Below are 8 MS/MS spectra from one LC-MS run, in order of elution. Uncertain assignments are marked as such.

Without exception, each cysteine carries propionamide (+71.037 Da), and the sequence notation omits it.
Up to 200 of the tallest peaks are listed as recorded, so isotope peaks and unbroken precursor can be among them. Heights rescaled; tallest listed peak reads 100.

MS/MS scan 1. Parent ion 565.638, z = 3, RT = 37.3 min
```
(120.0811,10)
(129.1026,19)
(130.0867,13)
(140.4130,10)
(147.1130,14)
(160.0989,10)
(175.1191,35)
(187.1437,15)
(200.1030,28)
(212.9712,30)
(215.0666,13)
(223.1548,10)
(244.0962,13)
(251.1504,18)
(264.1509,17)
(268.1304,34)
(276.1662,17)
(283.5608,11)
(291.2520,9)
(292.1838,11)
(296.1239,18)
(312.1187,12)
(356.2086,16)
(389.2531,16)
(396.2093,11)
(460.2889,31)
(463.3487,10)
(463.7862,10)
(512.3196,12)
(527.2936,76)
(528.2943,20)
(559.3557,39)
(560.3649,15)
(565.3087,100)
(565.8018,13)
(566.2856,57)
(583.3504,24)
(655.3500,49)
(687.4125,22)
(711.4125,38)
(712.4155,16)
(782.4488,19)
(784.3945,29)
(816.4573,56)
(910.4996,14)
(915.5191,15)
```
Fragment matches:
175.1191 y1+
527.2936 y5+
264.1509 y5++
655.3500 y7+
784.3945 y8+
512.3196 b4+
583.3504 b5+
292.1838 b5++
711.4125 b6+
356.2086 b6++
782.4488 b7+
910.4996 b8+
528.2943 y5+ M+1
712.4155 b6+ M+1
Shortlist: {"RLELAQAQEGAPSPAR with an M+1 precursor": 0.99}

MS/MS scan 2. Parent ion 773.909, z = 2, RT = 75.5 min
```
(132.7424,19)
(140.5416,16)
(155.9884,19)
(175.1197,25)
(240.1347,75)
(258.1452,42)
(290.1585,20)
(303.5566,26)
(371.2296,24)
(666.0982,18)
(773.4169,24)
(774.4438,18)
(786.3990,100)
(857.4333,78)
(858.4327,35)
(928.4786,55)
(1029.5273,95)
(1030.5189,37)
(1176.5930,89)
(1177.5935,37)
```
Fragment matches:
175.1197 y1+
786.3990 y6+
857.4333 y7+
928.4786 y8+
1029.5273 y9+
1176.5930 y10+
258.1452 b3+
371.2296 b4+
240.1347 b3-H2O+
858.4327 y7+ M+1
1177.5935 y10+ M+1
Shortlist: {"GSLLFTAAPLE(+14.02)EER": 0.30, "GSLLFTAAPLEE(+14.02)ER": 0.30, "GSLLFTAAPLEEE(+14.02)R": 0.30}

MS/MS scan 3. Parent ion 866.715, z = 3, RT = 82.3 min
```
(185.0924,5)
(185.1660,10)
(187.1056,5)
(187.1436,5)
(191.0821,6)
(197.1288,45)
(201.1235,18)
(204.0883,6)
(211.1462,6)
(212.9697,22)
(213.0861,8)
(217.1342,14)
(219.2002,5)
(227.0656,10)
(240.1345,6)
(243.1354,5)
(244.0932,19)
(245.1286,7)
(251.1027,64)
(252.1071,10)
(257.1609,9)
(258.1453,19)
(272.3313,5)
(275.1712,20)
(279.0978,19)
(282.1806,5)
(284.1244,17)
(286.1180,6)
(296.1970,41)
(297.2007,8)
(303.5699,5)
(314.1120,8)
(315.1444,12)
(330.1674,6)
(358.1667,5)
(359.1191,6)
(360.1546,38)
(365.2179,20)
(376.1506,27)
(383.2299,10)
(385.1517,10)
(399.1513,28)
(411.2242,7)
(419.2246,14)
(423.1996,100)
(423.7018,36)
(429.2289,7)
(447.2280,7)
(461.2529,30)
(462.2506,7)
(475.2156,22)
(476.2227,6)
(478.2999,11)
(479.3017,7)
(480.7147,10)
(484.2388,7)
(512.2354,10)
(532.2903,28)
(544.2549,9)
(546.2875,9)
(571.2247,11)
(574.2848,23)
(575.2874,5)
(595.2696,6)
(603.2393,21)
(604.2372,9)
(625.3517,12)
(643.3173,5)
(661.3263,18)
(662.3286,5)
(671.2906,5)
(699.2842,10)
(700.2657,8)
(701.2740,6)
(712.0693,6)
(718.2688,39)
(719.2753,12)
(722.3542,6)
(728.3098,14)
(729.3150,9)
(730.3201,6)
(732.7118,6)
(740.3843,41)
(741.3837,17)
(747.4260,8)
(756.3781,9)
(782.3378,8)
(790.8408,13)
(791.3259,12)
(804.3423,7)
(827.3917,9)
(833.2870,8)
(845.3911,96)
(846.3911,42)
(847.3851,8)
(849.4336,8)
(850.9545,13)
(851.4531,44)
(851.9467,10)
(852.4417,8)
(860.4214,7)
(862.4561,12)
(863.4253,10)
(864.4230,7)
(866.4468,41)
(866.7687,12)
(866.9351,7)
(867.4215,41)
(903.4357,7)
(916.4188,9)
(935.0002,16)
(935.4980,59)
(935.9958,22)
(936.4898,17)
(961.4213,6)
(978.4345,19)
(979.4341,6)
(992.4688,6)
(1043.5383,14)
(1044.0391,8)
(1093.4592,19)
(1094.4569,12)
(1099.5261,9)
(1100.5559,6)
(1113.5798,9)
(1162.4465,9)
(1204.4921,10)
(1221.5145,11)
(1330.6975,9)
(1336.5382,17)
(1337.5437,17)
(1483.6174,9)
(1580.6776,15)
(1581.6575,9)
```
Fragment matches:
275.1712 y2+
461.2529 y3+
532.2903 y4+
978.4345 y7+
1093.4592 y8+
1221.5145 y9+
1336.5382 y10+
1483.6174 y11+
1580.6776 y12+
790.8408 y12++
279.0978 b2+
376.1506 b3+
475.2156 b4+
574.2848 b5+
661.3263 b6+
903.4357 b8+
257.1609 y2-H2O+
258.1453 y2-NH3+
845.3911 y6-H2O+
423.1996 y6-H2O++
961.4213 y7-NH3+
480.7147 y7-H2O++
1204.4921 y9-NH3+
782.3378 y12-NH3++
643.3173 b6-H2O+
756.3781 b7-H2O+
251.1027 a2+
296.1970 int. PVV
330.1674 int. SIE
359.1191 int. DQD
360.1546 int. DPF
383.2299 int. PVVS
603.2393 int. PFDQD
625.3517 int. PVVSIE
718.2688 int. PFDQDD
252.1071 a2+ M+1
297.2007 int. PVV M+1
423.7018 y6-H2O++ M+1
476.2227 b4+ M+1
575.2874 b5+ M+1
604.2372 int. PFDQD M+1
662.3286 b6+ M+1
719.2753 int. PFDQDD M+1
846.3911 y6-H2O+ M+1
979.4341 y7+ M+1
1094.4569 y8+ M+1
1337.5437 y10+ M+1
Shortlist: {"DYPVVSIEDPFDQDDW(+15.99)EAWQK": 0.75}

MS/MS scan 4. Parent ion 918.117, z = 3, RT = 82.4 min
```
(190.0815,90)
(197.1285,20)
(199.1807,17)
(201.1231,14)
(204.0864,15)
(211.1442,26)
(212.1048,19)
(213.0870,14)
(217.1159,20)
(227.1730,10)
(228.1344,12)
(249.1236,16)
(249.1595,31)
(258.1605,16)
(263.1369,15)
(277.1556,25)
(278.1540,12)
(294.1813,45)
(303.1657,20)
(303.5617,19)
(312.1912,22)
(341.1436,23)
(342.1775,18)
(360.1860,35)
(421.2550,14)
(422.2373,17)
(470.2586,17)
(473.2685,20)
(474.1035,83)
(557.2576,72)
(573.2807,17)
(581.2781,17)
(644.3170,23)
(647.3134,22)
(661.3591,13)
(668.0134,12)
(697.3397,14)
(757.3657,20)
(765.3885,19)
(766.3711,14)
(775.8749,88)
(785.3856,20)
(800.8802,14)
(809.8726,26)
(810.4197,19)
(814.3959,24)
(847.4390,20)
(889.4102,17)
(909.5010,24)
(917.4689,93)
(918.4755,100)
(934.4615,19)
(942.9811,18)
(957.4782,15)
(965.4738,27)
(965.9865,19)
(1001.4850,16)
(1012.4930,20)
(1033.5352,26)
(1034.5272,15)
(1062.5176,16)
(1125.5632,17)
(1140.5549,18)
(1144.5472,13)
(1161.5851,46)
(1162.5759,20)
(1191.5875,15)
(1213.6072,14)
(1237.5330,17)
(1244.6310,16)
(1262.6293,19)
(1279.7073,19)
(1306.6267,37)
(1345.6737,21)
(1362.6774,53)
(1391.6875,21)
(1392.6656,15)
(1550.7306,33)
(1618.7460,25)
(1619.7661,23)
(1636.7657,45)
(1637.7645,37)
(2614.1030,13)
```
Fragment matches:
190.0815 y2+
303.1657 y3+
360.1860 y4+
473.2685 y5+
647.3134 y6+
197.1285 b2+
661.3591 b6+
847.4390 b7+
1033.5352 b8+
1161.5851 b9+
1262.6293 b10+
1391.6875 b11+
1636.7657 b14+
1140.5549 b20++
342.1775 y4-H2O+
889.4102 y9-NH3+
1144.5472 b9-NH3+
1244.6310 b10-H2O+
766.3711 b13-H2O++
1618.7460 b14-H2O+
809.8726 b14-H2O++
965.4738 b17-H2O++
1001.4850 b18-NH3++
228.1344 int. GLG
294.1813 int. PIT-H2O
312.1912 int. PIT
470.2586 int. PITAS
1637.7645 b14+ M+1
Shortlist: {"VPVLDHWWQTETGSPITASCIGLGN": 0.99}

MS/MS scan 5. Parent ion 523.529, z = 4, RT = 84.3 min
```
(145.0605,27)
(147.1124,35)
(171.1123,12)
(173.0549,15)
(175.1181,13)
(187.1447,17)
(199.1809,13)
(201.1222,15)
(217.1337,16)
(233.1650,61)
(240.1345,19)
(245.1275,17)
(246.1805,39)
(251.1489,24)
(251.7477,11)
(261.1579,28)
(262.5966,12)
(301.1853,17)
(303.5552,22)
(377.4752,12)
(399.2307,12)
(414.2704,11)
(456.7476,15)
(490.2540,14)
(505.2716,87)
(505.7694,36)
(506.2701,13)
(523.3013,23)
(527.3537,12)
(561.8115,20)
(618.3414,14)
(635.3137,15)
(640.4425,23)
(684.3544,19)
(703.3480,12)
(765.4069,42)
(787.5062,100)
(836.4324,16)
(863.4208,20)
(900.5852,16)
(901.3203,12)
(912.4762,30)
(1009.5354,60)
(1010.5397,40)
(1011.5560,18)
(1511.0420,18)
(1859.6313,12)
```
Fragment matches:
147.1124 y1+
246.1805 y2+
490.2540 y4+
618.3414 y5+
765.4069 y6+
912.4762 y7+
456.7476 y7++
1009.5354 y8+
505.2716 y8++
561.8115 y9++
173.0549 b2+
399.2307 b4+
703.3480 b7-H2O+
145.0605 a2+
171.1123 int. GL
217.1337 int. PF-CO
245.1275 int. PF
251.1489 int. LH
635.3137 int. PFFKD
505.7694 y8++ M+1
506.2701 y8++ M+2
1010.5397 y8+ M+1
Shortlist: {"N(+0.98)GLLHGQFTLPFFKDEVK": 0.90}

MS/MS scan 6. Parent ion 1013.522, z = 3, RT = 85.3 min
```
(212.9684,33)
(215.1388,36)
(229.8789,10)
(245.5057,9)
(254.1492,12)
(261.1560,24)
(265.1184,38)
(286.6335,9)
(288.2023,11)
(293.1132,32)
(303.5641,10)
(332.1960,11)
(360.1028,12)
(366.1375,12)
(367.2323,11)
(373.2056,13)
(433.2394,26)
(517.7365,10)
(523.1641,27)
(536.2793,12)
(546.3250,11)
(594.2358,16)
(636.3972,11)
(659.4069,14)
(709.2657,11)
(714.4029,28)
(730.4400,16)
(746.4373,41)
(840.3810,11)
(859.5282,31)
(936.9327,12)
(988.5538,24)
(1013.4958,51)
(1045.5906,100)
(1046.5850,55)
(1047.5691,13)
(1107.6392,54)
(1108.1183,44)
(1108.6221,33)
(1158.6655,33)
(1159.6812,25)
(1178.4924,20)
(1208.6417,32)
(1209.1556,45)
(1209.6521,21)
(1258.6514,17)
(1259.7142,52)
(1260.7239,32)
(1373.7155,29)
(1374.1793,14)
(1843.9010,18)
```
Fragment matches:
261.1560 y2+
332.1960 y3+
433.2394 y4+
546.3250 y5+
659.4069 y6+
746.4373 y7+
859.5282 y8+
988.5538 y9+
1045.5906 y10+
1158.6655 y11+
1259.7142 y12+
1107.6392 y21++
1208.6417 y23++
293.1132 b2+
523.1641 b4+
709.2657 b6+
1178.4924 b10+
840.3810 b15++
265.1184 a2+
215.1388 int. TL
360.1028 int. EDD
1046.5850 y10+ M+1
1260.7239 y12+ M+1
Shortlist: {"YEDDVSDPTRPLSFGVTLGELSLLTANK with an M+1 precursor": 0.99}

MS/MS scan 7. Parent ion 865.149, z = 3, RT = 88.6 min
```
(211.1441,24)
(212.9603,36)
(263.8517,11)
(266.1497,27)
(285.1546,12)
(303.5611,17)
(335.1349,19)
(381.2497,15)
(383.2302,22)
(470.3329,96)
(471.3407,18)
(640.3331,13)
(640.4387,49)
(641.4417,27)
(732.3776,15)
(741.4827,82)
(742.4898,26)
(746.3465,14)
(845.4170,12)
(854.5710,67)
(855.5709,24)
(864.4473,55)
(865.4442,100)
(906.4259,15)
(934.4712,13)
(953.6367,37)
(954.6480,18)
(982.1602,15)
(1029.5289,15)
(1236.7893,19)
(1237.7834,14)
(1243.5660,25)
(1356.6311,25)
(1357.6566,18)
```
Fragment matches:
470.3329 y4+
640.4387 y6+
741.4827 y7+
854.5710 y8+
953.6367 y9+
1236.7893 y12+
335.1349 b3+
1243.5660 b11+
906.4259 b8-H2O+
211.1441 int. LP
285.1546 int. GNL
381.2497 int. GLPL
383.2302 int. PSVV
471.3407 y4+ M+1
641.4417 y6+ M+1
742.4898 y7+ M+1
855.5709 y8+ M+1
954.6480 y9+ M+1
1237.7834 y12+ M+1
Shortlist: {"YGNLFSLEFGDLPSVVITGLPLIK with an M+1 precursor": 0.90}

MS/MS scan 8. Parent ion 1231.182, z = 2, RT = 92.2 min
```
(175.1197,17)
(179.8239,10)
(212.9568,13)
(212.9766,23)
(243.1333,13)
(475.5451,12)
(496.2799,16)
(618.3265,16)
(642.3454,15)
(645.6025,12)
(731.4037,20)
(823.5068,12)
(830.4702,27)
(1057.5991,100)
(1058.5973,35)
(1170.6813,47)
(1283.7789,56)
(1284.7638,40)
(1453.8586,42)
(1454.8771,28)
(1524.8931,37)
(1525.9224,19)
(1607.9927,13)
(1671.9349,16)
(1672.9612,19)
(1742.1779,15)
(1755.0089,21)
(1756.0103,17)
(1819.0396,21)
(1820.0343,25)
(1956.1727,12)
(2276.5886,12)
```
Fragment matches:
175.1197 y1+
618.3265 y6+
731.4037 y7+
830.4702 y8+
1057.5991 y11+
1170.6813 y12+
1283.7789 y13+
1453.8586 y15+
1524.8931 y16+
1671.9349 y17+
1819.0396 y18+
243.1333 b2+
642.3454 b6+
1755.0089 y18-CH4SO+
1058.5973 y11+ M+1
1756.0103 y18-CH4SO+ M+1
1820.0343 y18+ M+1
Shortlist: {"ELAQSIFM(+15.99)AGILIGGLVLGALSDR with an M+1 precursor": 0.99}

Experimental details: Origin (species): Bos taurus. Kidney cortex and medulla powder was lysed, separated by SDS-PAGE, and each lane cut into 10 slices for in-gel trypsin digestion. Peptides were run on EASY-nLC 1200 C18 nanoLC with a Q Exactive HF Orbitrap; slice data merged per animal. Sample conditions: strain: German Holstein; material: kidney cortex and medulla; medium: total mixed ration, 15% crude protein. enzyme=trypsin. Measurements were performed with Q Exactive HF as the instrument.